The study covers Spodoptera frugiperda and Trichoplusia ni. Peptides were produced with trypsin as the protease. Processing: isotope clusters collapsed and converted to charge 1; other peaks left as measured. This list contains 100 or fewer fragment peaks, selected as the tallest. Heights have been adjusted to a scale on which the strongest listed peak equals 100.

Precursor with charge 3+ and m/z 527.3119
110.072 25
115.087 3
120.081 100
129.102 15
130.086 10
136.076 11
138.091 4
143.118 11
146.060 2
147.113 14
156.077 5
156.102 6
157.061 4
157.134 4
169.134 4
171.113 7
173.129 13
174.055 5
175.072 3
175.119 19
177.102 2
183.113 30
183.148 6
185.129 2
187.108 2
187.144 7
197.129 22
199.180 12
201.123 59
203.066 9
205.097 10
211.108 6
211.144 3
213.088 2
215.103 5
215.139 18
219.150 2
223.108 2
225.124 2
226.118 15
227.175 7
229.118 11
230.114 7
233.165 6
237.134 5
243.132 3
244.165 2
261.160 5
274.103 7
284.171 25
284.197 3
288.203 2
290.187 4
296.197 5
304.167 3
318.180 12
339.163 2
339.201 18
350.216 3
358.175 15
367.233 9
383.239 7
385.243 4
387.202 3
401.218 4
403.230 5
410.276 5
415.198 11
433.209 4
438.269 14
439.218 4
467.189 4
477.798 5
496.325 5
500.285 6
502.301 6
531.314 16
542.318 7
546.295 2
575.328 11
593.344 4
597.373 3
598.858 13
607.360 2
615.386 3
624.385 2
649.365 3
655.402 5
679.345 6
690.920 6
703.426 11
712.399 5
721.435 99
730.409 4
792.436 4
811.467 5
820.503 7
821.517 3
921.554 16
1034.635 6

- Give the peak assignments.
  {"y1 +K": 147.113, "y2 +H": 284.171, "y3 +V": 383.239, "y4 +L": 496.325, "y5 +Q": 624.385, "y6 +P": 721.435, "y7 +V": 820.503, "y8 +T": 921.554, "y9 +I": 1034.635, "b2 +EV": 229.118, "b4 +FG": 433.209, "b5 +I": 546.295, "y1-H2O": 129.102, "y1-NH3": 130.086, "y5-NH3": 607.360, "b2-H2O": 211.108, "b3-H2O": 358.175, "b4-H2O": 415.198, "a2": 201.123, "int GI-CO": 143.118, "int VP-CO": 169.134, "int GI": 171.113, "int FG-CO": 177.102, "int IT-CO": 187.144, "int VP": 197.129, "int II-CO": 199.180, "int FG": 205.097, "int IT": 215.139, "int PQ": 226.118, "int II": 227.175, "int VH": 237.134, "int GII": 284.197, "int VFG": 304.167, "int FGI": 318.180, "int PQL": 339.201, "int LVH": 350.216, "int GIIT": 385.243, "int VPQL": 438.269, "int PQLVH": 575.328, "imm. H": 110.072, "imm. F": 120.081}

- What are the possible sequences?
  EVFGIITVPQLVHK, secure

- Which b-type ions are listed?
  b2, b4 and b5.